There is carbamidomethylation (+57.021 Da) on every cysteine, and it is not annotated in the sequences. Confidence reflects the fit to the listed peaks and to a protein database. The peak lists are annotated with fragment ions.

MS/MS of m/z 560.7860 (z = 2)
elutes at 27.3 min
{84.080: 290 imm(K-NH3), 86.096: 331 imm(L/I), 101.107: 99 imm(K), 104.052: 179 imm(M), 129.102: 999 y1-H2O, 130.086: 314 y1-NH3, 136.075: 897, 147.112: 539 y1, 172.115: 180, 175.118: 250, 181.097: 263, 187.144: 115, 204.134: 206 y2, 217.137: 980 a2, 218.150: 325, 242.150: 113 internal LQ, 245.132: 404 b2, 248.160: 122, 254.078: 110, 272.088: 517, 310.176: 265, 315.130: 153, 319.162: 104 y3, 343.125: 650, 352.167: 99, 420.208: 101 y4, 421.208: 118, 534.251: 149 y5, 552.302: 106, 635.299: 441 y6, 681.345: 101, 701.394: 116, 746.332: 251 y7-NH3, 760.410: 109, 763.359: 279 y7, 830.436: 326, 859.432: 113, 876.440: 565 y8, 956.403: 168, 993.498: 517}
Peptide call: MLLQTNTDGK
How sure: 99%
Mods: none; Elemental formula: C46H81N13O17S; Calculated mass: 1119.5594 Da; Error: -1.7 ppm; Bond coverage: 8 of 9; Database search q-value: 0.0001; Neutral mass: 1119.557 Da

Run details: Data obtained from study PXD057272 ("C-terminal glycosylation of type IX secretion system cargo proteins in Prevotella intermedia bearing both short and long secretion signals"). The specimen is from Prevotella intermedia ATCC 25611 = DSM 20706. The sample: strain: ATCC 25611; medium: brain-heart infusion and tryptic soy broth with hemin, vitamin K and cysteine; time: 24 h growth. Proteolytic enzyme: trypsin. The instrument used was Orbitrap Fusion Lumos.